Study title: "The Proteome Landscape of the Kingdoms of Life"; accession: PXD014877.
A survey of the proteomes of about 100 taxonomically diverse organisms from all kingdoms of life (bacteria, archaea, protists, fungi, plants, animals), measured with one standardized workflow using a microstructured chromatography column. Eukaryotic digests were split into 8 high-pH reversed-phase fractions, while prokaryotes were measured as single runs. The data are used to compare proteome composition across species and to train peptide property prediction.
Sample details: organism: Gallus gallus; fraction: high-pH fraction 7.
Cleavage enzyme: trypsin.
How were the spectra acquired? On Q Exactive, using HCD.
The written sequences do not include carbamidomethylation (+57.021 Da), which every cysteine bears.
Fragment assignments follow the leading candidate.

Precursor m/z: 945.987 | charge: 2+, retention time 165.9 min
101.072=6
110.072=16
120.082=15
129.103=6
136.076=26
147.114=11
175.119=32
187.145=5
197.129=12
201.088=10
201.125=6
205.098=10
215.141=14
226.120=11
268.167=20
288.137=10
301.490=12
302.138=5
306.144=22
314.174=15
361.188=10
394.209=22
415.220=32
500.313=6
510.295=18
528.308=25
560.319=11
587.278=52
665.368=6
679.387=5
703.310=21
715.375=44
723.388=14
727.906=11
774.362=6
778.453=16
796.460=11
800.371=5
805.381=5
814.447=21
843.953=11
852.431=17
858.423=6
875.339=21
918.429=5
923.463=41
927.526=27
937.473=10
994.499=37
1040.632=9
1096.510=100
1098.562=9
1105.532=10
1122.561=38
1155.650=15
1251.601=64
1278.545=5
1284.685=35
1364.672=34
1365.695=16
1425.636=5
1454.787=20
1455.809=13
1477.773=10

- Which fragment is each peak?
  587.278  y5
715.375  y6
1284.685  y11
175.119  y1
927.526  y8
306.144  b3
814.447  y7
1454.787  y13
120.082  imm F
1155.650  y10
843.953  y15^2+
727.906  y13^2+
288.137  b3-H2O
937.473  prec-NH3^2+
205.098  b2
361.188  y3

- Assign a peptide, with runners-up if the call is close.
  GFTMGIEDILVKPEADR (near certain, 99%)